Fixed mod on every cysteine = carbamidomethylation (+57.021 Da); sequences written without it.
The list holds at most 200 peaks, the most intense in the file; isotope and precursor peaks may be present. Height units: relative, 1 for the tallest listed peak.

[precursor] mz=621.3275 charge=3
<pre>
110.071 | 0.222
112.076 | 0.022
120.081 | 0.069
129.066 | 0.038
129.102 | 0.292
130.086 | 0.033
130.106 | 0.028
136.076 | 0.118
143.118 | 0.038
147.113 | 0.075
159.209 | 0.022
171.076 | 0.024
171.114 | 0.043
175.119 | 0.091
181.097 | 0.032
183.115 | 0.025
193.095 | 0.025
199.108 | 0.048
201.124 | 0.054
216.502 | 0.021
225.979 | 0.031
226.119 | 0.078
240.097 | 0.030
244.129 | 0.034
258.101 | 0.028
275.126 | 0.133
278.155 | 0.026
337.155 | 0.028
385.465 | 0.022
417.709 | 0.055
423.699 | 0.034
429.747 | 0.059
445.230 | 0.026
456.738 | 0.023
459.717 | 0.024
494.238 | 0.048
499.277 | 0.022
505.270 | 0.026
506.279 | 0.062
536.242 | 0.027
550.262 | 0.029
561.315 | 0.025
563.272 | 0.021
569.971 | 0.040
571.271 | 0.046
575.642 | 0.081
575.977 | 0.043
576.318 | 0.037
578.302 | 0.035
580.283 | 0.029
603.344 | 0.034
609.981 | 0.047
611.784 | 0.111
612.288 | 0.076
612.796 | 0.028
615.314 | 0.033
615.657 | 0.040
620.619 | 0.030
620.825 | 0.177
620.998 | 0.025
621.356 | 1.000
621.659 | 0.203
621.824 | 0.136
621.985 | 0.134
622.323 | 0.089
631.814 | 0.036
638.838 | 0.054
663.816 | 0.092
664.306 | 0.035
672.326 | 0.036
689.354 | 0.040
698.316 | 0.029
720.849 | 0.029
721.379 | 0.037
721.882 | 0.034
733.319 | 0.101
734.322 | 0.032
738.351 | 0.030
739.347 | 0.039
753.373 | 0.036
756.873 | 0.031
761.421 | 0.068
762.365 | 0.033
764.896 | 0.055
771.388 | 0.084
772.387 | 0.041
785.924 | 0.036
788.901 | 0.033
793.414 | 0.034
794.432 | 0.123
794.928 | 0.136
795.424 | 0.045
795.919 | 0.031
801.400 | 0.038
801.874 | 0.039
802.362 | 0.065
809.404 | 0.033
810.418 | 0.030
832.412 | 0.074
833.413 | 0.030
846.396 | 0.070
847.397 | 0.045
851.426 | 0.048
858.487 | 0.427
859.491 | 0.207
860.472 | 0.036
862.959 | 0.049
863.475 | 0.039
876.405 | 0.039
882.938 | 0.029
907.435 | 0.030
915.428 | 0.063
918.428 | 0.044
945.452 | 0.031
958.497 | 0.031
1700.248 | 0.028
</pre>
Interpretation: HHGLTSENKPSLSWLR, 0.99
Mods: none
Formula: C82H128N26O24
Mass error: +0.6 ppm
Explained intensity: 26%
Cleavages seen: 9 of 15
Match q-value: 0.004
Neutral mass: 1860.961 Da
Termini: one end was not made by the enzyme
Order taken from the database: G3-L4, T5-E7, S11-L12, S13-L15
Annotated peaks:
ion	m/z
Imm-H	110.071
y1+	175.119
b2+	275.126
y7++	429.747
b4+	445.230
b9-NH3++	494.238
y4+	561.315
y15+++	575.642
y15+++ 13C	575.977
precursor-NH3+++	615.657
y6+	761.421
b7+	762.365
y14-NH3++	785.924
y14++	794.432
y14++ 13C	794.928
y14++ 13C2	795.424
y14++ 13C3	795.919
y7+	858.487
y7+ 13C	859.491
y15++	862.959
b8+	876.405

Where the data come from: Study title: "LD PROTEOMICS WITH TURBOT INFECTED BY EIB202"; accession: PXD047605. The sample originates from Scophthalmus maximus. Experimental condition: material: liver lipid droplets; time: 48 hours post-injection; treatment: PBS injection (control). The proteins had been digested by trypsin. Instrument used: Q Exactive HF. Fragmentation used: HCD.